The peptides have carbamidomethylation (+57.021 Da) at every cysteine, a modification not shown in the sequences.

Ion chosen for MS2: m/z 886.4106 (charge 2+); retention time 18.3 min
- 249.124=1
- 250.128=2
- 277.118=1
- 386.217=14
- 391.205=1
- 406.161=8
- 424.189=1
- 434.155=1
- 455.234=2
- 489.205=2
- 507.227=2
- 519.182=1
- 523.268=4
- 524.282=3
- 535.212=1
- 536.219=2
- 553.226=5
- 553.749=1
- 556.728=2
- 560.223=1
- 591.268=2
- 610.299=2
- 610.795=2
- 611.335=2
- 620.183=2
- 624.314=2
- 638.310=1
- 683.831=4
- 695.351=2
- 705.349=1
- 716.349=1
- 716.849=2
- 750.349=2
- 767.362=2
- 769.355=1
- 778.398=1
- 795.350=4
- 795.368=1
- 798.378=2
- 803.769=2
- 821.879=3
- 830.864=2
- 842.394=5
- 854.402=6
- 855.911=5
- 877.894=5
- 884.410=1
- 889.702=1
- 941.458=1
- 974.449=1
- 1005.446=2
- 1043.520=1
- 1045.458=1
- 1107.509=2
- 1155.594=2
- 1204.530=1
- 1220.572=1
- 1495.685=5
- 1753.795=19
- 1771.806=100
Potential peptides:
#1 EFEFLTYM[Oxidation]ATHPNR (very strong, 99%)
Elemental formula: C80H114N20O24S
Mass error: +1.7 ppm
Cleavages seen: 11 of 13
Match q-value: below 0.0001
Neutral mass: 1770.807 Da
Annotation:
ion	m/z
a2	249.124
b2	277.118
y3	386.217
b3	406.161
y4	523.268
b4-18	535.212
b4	553.226
y9(2+)	553.749
y10(2+)	610.299
y10(2+) M+1	610.795
y5	624.314
y11(2+)	683.831
y6	695.351
b6	767.362
y13(2+)	821.879
y7	842.394
precursor-64(2+)	854.402
precursor-17(2+)	877.894
y8-64	941.458
y8	1005.446
y12	1495.685
precursor	1771.806

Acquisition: Sample origin: Akkermansia muciniphila ATCC BAA-835. Sample details: strain: ATCC BAA-835; treatment: monoculture; medium: BHI base medium; material: cell pellet; time: 24 h. Proteolytic enzyme: trypsin. Spectra were acquired on timsTOF Pro.